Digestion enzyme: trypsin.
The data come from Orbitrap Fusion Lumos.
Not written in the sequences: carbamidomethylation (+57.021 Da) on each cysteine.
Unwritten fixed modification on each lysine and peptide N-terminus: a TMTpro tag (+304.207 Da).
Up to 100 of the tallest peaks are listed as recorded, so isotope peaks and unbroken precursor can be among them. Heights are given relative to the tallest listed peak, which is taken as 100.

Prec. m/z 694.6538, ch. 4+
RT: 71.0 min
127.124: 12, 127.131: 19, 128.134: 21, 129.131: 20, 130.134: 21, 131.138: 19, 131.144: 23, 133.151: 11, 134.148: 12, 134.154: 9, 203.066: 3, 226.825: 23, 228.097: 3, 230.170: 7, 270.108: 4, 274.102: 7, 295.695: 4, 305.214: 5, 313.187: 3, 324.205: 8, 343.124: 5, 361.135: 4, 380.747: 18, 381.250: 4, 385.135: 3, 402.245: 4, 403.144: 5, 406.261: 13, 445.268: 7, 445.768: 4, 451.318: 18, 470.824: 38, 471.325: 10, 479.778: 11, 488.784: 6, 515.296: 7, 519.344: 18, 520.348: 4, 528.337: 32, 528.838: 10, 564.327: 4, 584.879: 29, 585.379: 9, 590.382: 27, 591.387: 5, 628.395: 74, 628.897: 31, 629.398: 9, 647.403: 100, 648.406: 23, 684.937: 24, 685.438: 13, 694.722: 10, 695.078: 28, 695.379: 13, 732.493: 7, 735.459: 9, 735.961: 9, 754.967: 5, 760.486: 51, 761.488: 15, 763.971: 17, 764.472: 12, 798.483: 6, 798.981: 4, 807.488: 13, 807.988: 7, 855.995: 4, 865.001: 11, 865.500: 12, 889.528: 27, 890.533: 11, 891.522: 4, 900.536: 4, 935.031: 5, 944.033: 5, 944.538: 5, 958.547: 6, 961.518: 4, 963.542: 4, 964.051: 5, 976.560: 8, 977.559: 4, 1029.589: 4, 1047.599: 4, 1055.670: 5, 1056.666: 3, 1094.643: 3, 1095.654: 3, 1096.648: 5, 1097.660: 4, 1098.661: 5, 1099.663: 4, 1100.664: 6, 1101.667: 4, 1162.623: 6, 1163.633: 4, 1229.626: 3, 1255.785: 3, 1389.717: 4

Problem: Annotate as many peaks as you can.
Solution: 451.318 y1, 470.824 y3(2+), 1055.670 y4, 528.337 y4(2+), 584.879 y5(2+), 1255.785 y6, 628.395 y6(2+), 684.937 y7(2+), 735.459 y8(2+), 763.971 y9(2+), 807.488 y10(2+), 865.001 y11(2+), 944.033 y13(2+), 406.261 b1, 519.344 b2, 590.382 b3, 647.403 b4, 760.486 b5, 889.528 b6, 976.560 b7, 1047.599 b8, 1162.623 b9, 754.967 y9-H2O(2+), 798.483 y10-H2O(2+), 855.995 y11-H2O(2+), 891.522 y12-H2O(2+), 935.031 y13-H2O(2+), 958.547 b7-H2O, 1029.589 b8-H2O, 1389.717 b12-H2O, 732.493 a5, 203.066 internal DS, 274.102 internal SAD, 361.135 internal SADS, 403.144 internal ESAD, 305.214 whole tag, 127.124 tag reporter, 127.131 tag reporter, 128.134 tag reporter, 129.131 tag reporter, 130.134 tag reporter, 131.138 tag reporter, 131.144 tag reporter, 133.151 tag reporter, 134.148 tag reporter, 134.154 tag reporter, 471.325 y3(2+) M+1, 520.348 b2 M+1, 528.838 y4(2+) M+1, 585.379 y5(2+) M+1, 591.387 b3 M+1, 628.897 y6(2+) M+1, 629.398 y6(2+) M+2, 648.406 b4 M+1, 685.438 y7(2+) M+1, 735.961 y8(2+) M+1, 761.488 b5 M+1, 764.472 y9(2+) M+1, 798.981 y10-H2O(2+) M+1, 807.988 y10(2+) M+1, 865.500 y11(2+) M+1, 890.533 b6 M+1, 944.538 y13(2+) M+1, 977.559 b7 M+1, 1056.666 y4 M+1, 1163.633 b9 M+1

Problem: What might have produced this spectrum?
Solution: TLAGLESADSGTISIDGKK 99%

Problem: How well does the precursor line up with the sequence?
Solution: The error is +0.5 ppm, given a calculated m/z of 694.6535.

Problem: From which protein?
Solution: ABC-type maltose transport, ATP binding protein (malK, Q6MNM2), residues 48 to 66.

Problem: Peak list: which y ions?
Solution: y1, y3, y4, y5, y6, y7, y8, y9, y10, y11 and y13.